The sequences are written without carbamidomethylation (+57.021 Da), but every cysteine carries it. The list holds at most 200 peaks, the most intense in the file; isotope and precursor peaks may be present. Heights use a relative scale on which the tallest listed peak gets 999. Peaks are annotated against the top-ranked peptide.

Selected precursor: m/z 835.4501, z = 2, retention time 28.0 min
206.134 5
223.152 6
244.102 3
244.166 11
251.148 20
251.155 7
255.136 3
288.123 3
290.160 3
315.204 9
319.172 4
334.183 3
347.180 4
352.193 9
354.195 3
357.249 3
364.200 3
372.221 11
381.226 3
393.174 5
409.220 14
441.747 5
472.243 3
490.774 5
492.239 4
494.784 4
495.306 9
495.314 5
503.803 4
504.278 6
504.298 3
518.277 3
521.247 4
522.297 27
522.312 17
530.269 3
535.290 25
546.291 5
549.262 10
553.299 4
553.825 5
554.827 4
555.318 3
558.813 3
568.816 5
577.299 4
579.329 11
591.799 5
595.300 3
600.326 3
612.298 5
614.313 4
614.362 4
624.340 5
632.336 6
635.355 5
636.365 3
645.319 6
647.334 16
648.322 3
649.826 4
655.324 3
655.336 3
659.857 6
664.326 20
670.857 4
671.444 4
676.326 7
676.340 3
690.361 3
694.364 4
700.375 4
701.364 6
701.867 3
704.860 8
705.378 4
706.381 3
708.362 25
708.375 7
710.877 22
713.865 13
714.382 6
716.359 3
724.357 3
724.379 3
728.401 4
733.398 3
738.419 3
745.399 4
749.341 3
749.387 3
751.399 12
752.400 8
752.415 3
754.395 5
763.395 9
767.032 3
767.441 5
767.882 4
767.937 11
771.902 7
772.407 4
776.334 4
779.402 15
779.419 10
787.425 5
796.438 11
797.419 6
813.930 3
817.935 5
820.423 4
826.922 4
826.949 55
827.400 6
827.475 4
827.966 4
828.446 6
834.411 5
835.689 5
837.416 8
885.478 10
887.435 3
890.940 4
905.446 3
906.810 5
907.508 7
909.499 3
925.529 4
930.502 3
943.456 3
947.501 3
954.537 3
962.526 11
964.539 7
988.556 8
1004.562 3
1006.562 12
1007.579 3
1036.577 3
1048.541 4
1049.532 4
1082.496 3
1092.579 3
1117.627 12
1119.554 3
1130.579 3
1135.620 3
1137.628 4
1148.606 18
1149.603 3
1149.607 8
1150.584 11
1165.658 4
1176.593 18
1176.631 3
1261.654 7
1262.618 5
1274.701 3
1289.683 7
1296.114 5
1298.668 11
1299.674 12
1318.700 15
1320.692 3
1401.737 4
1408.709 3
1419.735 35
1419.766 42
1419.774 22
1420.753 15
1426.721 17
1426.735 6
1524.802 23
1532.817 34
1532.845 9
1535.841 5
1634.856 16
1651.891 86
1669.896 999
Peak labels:
1419.735	y14
1532.817	y15
522.297	b5
708.362	b7
535.290	y5
664.326	y6
251.148	b2
1148.606	y11
1426.721	b14
779.402	b8
1318.700	y13
409.220	b4
713.865	b14++
1006.562	b10
1299.674	b12 isotope
1298.668	b12
579.329	b6
372.221	y4
962.526	y9
244.166	y2
763.395	y7
315.204	y3
352.193	b3
988.556	b10-H2O
1149.607	y11 isotope
704.860	b14-H2O++
907.508	b9
1261.654	y12
223.152	a2
659.857	y13++
701.364	y14-H2O++
546.291	y10++
494.784	b10-H2O++
649.826	b12++
1401.737	y14-H2O
826.922	precursor-NH3++
701.867	y14-H2O++ isotope
504.298	b5-H2O
1135.620	b11
334.183	b3-H2O
1408.709	b14-H2O
690.361	b7-H2O
1130.579	y11-H2O
1149.603	y11 isotope
Leading candidate: HLTGIGEAKVEYGAPK
Estimated probability: 99%
Formula: C75H120N20O23; Explained intensity: 20%; Protein: Chaperone protein HtpG (htpG, A0A3M7TIL3); Species: Chryseobacterium nematophagum; Neutral mass: 1668.886 Da

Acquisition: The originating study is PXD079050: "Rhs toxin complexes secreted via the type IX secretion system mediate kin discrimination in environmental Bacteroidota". Material from Chryseobacterium nematophagum was analysed. Recorded for this sample: material: culture supernatant (secreted proteins); genotype: wild type; time: overnight culture; extract: TCA precipitation. Protein digestion was performed with trypsin. Measurements were performed with timsTOF HT as the instrument.